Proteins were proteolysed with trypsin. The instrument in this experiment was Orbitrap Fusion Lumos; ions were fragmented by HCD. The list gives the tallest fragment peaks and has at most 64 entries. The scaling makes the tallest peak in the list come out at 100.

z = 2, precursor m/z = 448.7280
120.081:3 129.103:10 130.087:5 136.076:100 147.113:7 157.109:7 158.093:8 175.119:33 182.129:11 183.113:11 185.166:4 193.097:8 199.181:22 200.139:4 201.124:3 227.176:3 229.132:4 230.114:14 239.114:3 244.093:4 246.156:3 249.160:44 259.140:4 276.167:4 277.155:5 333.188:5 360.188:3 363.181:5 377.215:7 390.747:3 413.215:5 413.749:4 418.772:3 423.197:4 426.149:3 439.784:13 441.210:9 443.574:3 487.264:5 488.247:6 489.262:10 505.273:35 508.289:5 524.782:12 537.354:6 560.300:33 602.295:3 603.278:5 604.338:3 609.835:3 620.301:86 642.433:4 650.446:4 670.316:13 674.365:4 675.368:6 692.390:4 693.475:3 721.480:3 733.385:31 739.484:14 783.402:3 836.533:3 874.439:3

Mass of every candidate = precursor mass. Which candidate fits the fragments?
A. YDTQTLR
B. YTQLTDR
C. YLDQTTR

It is C, YLDQTTR.

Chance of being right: 99%
Ions assigned:
175.12  y1
276.17  y2
377.22  y3
505.27  y4
620.30  y5
733.39  y6
277.16  b2
157.11  y1-18
158.09  y1-17
360.19  y3-17
487.26  y4-18
488.25  y4-17
602.30  y5-18
603.28  b5-18
249.16  a2
230.11  internal-QT
244.09  internal-DQ
136.08  Y immonium